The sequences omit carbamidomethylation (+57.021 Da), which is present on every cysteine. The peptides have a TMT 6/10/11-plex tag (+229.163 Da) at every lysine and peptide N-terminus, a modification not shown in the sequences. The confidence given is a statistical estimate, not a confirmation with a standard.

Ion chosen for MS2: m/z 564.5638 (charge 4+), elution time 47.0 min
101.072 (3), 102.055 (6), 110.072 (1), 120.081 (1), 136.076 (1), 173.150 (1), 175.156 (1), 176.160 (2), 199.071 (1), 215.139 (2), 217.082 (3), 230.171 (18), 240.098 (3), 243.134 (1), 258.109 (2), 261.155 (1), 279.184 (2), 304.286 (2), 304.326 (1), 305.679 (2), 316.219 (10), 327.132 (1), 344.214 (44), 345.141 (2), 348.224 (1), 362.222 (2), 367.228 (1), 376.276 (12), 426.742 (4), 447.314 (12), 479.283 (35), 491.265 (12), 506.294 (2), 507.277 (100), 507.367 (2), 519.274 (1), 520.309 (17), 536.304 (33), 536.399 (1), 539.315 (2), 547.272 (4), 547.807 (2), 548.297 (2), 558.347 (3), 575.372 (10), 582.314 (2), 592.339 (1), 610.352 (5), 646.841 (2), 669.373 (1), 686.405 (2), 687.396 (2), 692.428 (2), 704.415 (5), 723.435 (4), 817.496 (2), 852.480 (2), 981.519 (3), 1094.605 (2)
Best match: HATALEELSEQLEQAK - very high, 99%
Formula: C92[13C]8H165N23[15N]2O33
Calculated monoisotopic mass: 2254.2211 Da
Precursor error: +2.2 ppm
Bonds covered: 12 of 15
Protein's organism: Rattus norvegicus
Neutral mass: 2254.226 Da
Ions assigned: 376.276 = y1 | 447.314 = y2 | 575.372 = y3 | 704.415 = y4 | 817.496 = y5 | 367.228 = b1 | 539.315 = b3 | 610.352 = b4 | 305.679 = b4++ | 723.435 = b5 | 362.222 = b5++ | 852.480 = b6 | 426.742 = b6++ | 981.519 = b7 | 491.265 = b7++ | 1094.605 = b8 | 547.807 = b8++ | 558.347 = y3-NH3 | 686.405 = y4-H2O | 261.155 = b3-H2O++ | 592.339 = b4-H2O | 582.314 = b9-H2O++ | 646.841 = b10-H2O++ | 327.132 = internal SEQ-H2O | 345.141 = internal SEQ | 101.072 = imm. Q | 102.055 = imm. E | 110.072 = imm. H | 230.171 = tag ion

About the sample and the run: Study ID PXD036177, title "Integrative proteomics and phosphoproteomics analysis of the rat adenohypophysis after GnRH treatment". Sample origin: Rattus norvegicus. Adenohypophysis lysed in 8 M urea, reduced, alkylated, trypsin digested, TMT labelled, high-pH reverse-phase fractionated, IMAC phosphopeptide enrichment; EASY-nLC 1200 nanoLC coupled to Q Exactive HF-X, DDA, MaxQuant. Recorded for this sample: material: adenohypophysis; multiplexed conditions: negative control and GnRH (gonadorelin) treated. Enzyme used for proteolysis: trypsin. Acquired with HCD fragmentation.